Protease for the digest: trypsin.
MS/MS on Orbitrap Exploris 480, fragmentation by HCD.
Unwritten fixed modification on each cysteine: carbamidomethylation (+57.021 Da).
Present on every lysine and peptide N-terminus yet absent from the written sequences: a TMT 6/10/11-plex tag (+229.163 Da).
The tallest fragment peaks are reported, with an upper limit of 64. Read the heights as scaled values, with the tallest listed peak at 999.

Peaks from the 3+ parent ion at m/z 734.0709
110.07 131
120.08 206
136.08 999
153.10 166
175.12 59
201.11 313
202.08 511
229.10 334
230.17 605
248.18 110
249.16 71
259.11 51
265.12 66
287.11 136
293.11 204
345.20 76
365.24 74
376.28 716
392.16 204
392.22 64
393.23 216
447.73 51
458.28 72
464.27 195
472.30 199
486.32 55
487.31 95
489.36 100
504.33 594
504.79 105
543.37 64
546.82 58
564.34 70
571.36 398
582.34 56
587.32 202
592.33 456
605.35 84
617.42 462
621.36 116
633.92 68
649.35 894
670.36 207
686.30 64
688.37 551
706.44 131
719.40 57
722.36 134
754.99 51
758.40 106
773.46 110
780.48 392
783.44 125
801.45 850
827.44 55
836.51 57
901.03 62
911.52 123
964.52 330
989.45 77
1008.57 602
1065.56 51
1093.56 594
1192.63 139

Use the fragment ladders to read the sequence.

Since the precursor at m/z 734.0709 has charge 3+, its neutral mass is 2199.191 Da.

The y ions, taken from the C-terminus, build up from water plus a proton (19.018):
y1 376.28: +357.26 = K(+229.16)
y2 504.33: +128.05 = Q
y3 617.42: +113.09 = L/I
y4 780.48: +163.06 = Y
y5 911.52: +131.04 = M
y6 1008.57: +97.05 = P
Going from the last y ion to the whole peptide (MH+): 1191.63 = residues left unassigned

b series from the N-terminal end, starting value H+ (1.007):
b1 345.20: +344.19 = D with the terminal +229.16
b2 458.28: +113.08 = L/I
b3 587.32: +129.04 = E
b4 688.37: +101.05 = T
b5 801.45: +113.08 = L/I
b6 964.52: +163.07 = Y
b7 1093.56: +129.04 = E
b8 1192.63: +99.07 = V

The peptide assignment is DLETIYEVPMYLQK, for which the calculated mass is 2199.190 Da. Caveat: nothing in these steps tells L from I.

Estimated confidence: 99%
What each peak is: [(376.28, "y1"), (504.33, "y2"), (617.42, "y3"), (780.48, "y4"), (911.52, "y5"), (1008.57, "y6"), (504.79, "y6^2"), (345.20, "b1"), (458.28, "b2"), (587.32, "b3"), (688.37, "b4"), (801.45, "b5"), (964.52, "b6"), (1093.56, "b7"), (1192.63, "b8"), (486.32, "y2-18"), (487.31, "y2-17"), (670.36, "b4-18"), (783.44, "b5-18"), (773.46, "a5"), (1065.56, "a7"), (201.11, "int. PM-28"), (229.10, "int. PM"), (265.12, "int. YE-28"), (293.11, "int. YE"), (392.16, "int. PMY"), (136.08, "imm(Y)"), (230.17, "intact tag")]